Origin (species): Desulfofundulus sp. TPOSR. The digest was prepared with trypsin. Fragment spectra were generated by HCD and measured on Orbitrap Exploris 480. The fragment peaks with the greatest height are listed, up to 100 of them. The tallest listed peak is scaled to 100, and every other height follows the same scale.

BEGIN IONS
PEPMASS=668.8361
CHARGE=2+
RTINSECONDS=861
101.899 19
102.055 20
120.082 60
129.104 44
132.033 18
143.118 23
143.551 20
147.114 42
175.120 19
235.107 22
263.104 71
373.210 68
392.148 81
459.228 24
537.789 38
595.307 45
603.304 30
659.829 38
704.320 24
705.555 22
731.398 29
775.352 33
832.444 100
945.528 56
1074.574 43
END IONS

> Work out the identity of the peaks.
147.114,y1
373.210,y3
603.304,y5
731.398,y6
832.444,y7
945.528,y8
1074.574,y9
537.789,y9++
595.307,y10++
263.104,b2
392.148,b3
129.104,y1-H2O
235.107,a2
659.829,prec-H2O++
102.055,Imm-E
120.082,Imm-F

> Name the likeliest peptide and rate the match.
FDEITKTEPEK 0.99

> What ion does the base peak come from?
m/z: 832.444 | Ion: y7 | Description: the last 7 residues (TKTEPEK), charge 1+

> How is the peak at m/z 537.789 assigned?
m/z 537.789, ion y9++, the last 9 residues (EITKTEPEK), charge 2+.

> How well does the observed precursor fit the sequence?
The mass error is +1.4 ppm, as the calculated m/z is 668.8352.

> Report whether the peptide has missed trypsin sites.
After K6; 1 in total.